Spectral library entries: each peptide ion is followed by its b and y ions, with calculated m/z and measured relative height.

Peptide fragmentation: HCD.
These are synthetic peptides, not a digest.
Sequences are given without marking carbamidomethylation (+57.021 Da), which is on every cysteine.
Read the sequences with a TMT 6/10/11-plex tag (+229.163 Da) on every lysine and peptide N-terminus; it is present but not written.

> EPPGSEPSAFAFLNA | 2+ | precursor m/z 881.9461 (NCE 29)
(1559.794,4) <b13>
(1446.710,16) <b12>
(1404.679,3) <y14>
(1299.642,39) <b11>
(1228.605,21) <b10>
(1081.536,41) <b9>
(1010.499,9) <b8>
(937.478,4) <y9>
(826.414,100) <b6>
(697.372,10) <b5>
(682.356,3) <y6>
(610.340,6) <b4>
(535.287,4) <y5>
(464.250,9) <y4>
(456.266,1) <b2>
(359.213,31) <b1>
(317.182,17) <y3>
(204.098,26) <y2>

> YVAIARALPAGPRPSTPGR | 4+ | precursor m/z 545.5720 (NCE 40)
(1087.682,4) <b8>
(924.501,6) <y9>
(747.460,15) <b5>
(705.427,6) <b12 2+>
(676.423,46) <b4>
(669.056,18) <b18 3+>
(656.901,65) <b11 2+>
(638.860,40) <y13 2+>
(628.390,30) <b10 2+>
(617.698,11) <b16 3+>
(614.326,100) <y6>
(603.341,29) <y12 2+>
(596.352,14) <y18 3+>
(592.871,9) <b9 2+>
(584.016,7) <b15 3+>
(563.339,90) <b3>
(546.799,71) <y11 2+>
(544.345,45) <b8 2+>
(522.654,21) <b13 3+>
(517.273,20) <y5>
(501.955,3) <y15 3+>
(498.273,12) <y10 2+>
(492.302,40) <b2>
(487.803,14) <b7 2+>
(462.754,10) <y9 2+>
(452.284,23) <b6 2+>
(434.243,8) <y8 2+>
(430.241,7) <y4>
(426.242,3) <y13 3+>
(393.234,30) <b1>
(364.868,4) <y11 3+>
(329.193,29) <y3>
(307.666,8) <y6 2+>
(232.140,3) <y2>
(175.119,59) <y1>

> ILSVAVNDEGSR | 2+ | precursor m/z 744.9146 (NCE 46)
(1146.575,11) <y11>
(1033.491,14) <y10>
(946.459,4) <y9>
(847.390,9) <y8>
(812.544,7) <b6>
(776.353,5) <y7>
(713.476,44) <b5>
(677.285,5) <y6>
(642.439,45) <b4>
(563.242,9) <y5>
(543.370,80) <b3>
(456.338,48) <b2>
(448.215,100) <y4>
(343.254,91) <b1>
(319.172,62) <y3>
(262.151,7) <y2>
(175.119,71) <y1>

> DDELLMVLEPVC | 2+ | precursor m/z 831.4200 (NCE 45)
(1158.628,2) <b8>
(1045.544,10) <b7>
(946.475,53) <b6>
(815.435,100) <b5>
(702.351,87) <b4>
(589.267,65) <b3>
(460.224,35) <b2>
(375.170,23) <y3>
(345.197,11) <b1>
(278.117,26) <y2>
(179.048,69) <y1>

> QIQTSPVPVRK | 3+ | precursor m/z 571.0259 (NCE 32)
(1353.842,1) <y10>
(1240.757,2) <y9>
(1112.699,3) <y8>
(1011.651,2) <y7>
(983.572,15) <b7>
(924.619,7) <y6>
(787.451,23) <b5>
(728.498,12) <y4>
(700.419,9) <b4>
(677.424,100) <y10 2+>
(668.401,8) <b10 2+>
(620.882,29) <y9 2+>
(599.371,13) <b3>
(556.853,12) <y8 2+>
(506.329,9) <y7 2+>
(471.313,16) <b2>
(462.813,12) <y6 2+>
(376.276,15) <y1>
(364.753,13) <y4 2+>
(358.229,30) <b1>
(266.692,2) <y2 2+>

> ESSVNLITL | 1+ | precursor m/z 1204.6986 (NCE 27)
(1073.604,34) <b8>
(972.556,100) <b7>
(859.472,72) <b6>
(746.388,28) <b5>
(632.345,21) <b4>
(533.277,8) <b3>
(446.245,5) <b2>
(359.213,7) <b1>

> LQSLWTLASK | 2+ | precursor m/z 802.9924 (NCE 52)
(958.556,2) <b6>
(857.508,5) <b5>
(748.477,3) <y5>
(671.429,23) <b4>
(647.429,4) <y4>
(558.345,63) <b3>
(534.345,13) <y3>
(471.313,91) <b2>
(463.308,18) <y2>
(376.276,24) <y1>
(343.254,100) <b1>

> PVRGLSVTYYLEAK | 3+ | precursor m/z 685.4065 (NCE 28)
(1202.709,4) <b9>
(938.598,4) <b7>
(852.503,15) <y5>
(839.972,15) <b13 2+>
(804.453,40) <b12 2+>
(739.932,54) <b11 2+>
(689.440,46) <y4>
(683.390,100) <b10 2+>
(601.858,58) <b9 2+>
(576.355,73) <y3>
(520.327,23) <b8 2+>
(469.803,6) <b7 2+>
(447.313,63) <y2>
(426.755,4) <y5 2+>
(420.269,4) <b6 2+>
(376.276,44) <y1>
(345.223,4) <y4 2+>
(291.700,4) <b3 2+>

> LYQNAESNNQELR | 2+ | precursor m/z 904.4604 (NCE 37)
(1520.718,7) <b11>
(1465.667,47) <y12>
(1391.675,4) <b10>
(1302.603,24) <y11>
(1263.617,9) <b9>
(1174.545,29) <y10>
(1149.574,11) <b8>
(1060.502,21) <y9>
(1035.531,13) <b7>
(989.465,16) <y8>
(948.499,37) <b6>
(860.422,42) <y7>
(819.456,28) <b5>
(773.390,8) <y6>
(748.419,36) <b4>
(659.347,10) <y5>
(634.376,40) <b3>
(545.304,8) <y4>
(506.318,49) <b2>
(417.246,7) <y3>
(343.254,100) <b1>
(288.203,55) <y2>
(175.119,56) <y1>